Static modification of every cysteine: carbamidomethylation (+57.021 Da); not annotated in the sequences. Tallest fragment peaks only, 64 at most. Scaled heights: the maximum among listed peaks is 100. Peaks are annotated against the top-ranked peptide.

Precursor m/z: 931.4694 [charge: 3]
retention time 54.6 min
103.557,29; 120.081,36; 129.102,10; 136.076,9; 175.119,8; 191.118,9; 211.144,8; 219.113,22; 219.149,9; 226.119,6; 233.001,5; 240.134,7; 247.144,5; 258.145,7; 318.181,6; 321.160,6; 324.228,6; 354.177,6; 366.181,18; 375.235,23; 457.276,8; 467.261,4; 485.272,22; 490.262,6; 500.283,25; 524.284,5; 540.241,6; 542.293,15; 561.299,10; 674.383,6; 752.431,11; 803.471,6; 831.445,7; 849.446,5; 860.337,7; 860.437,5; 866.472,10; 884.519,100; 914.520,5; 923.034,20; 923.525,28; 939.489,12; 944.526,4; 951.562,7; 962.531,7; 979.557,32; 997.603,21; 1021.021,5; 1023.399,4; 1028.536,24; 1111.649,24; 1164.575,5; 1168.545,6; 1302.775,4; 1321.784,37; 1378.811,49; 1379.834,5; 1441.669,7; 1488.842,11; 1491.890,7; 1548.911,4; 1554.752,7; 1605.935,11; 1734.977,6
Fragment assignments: 120.081 -> imm(F), 129.102 -> y1-H2O, 136.076 -> imm(Y), 191.118 -> a2, 219.113 -> b2, 258.145 -> y2-NH3, 318.181 -> int AFV, 324.228 -> int PLI, 354.177 -> int PQQ, 366.181 -> b3, 467.261 -> int LPQQ, 500.283 -> y4, 860.437 -> y7, 939.489 -> y16 2+, 1021.021 -> y17 2+, 1164.575 -> y20 2+, 1168.545 -> y10, 1441.669 -> y12, 1554.752 -> y13
Sequence: FAFVASEYPLILCLGNHCSLPQQK
Match confidence: strong
Not ruled out: none in contention
Formula: C127H194N32O35S2 | Precursor mass error: +1.4 ppm | Backbone bonds with an ion: 10 of 23 | Organism: Homo sapiens
Further peaks fit a co-eluting peptide: KEGGLGPLNIPLLADVTR, charge 2, m/z 932.04; its peaks: 175.119 -> y1, 375.235 -> y3, 485.272 -> b5, 490.262 -> y4, 542.293 -> b6, 561.299 -> y5, 674.383 -> y6, 752.431 -> b8, 866.472 -> b9, 884.519 -> y8, 979.557 -> b10, 997.603 -> y9, 1111.649 -> y10, 1302.775 -> b13, 1321.784 -> y12, 1378.811 -> y13, 1488.842 -> b15, 1491.890 -> y14, 1548.911 -> y15, 1605.935 -> y16, 1734.977 -> y17

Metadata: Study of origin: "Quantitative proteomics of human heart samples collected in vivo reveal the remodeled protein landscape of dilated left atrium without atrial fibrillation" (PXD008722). Source species: Homo sapiens. Conditions of this sample: material: right atrium biopsy; clinical group: mitral valve regurgitation; fraction: 6. Digest: trypsin. The instrument was Q Exactive, and the fragmentation method was HCD.